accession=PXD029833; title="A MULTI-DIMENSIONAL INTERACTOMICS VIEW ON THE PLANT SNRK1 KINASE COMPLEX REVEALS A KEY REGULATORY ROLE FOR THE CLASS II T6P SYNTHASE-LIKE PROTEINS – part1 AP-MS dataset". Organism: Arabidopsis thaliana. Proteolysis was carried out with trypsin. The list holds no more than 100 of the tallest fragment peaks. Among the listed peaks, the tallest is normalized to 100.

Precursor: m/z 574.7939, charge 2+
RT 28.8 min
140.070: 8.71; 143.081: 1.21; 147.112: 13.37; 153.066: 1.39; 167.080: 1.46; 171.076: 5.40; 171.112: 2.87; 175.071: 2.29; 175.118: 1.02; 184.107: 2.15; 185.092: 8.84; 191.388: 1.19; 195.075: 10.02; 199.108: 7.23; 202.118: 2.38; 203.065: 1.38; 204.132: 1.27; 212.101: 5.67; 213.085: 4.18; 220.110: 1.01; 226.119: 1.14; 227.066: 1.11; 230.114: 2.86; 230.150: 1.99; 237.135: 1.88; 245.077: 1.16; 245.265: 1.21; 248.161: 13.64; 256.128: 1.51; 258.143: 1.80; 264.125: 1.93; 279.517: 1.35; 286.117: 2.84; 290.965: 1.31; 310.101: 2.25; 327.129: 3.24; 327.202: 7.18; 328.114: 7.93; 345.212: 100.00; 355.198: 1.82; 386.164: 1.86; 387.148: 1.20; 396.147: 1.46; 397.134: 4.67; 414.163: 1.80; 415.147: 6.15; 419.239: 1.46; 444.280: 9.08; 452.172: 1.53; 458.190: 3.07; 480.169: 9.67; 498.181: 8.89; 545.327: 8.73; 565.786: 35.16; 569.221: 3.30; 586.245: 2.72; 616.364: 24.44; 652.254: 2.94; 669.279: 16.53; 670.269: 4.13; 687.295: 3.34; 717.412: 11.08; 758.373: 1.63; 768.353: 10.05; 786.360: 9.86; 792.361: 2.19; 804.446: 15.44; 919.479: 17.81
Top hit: QTDSTATVPTK (confidence 99%)
Calculated monoisotopic mass: 1147.5721 Da; Mass error: +1.0 ppm; Bond coverage: 9 of 10; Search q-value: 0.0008; Observed mass: 1147.573 Da
Ion assignments: y1 147.11, internal-PT-CO 171.11, internal-DS-CO 175.07, internal-PT 199.11, a2 202.12, internal-DS 203.07, b2-H2O 212.10, b2-NH3 213.09, b2 230.11, y2-H2O 230.15, y2 248.16, b3-H2O 327.13, y3-H2O 327.20, b3-NH3 328.11, y3 345.21, b4-H2O 414.16, b4-NH3 415.15, y4 444.28, y5 545.33, parent-H2O^2+ 565.79, b6-H2O 586.25, y6 616.36, b7-H2O 687.30, y7 717.41, b8-H2O 786.36, y8 804.45, y9 919.48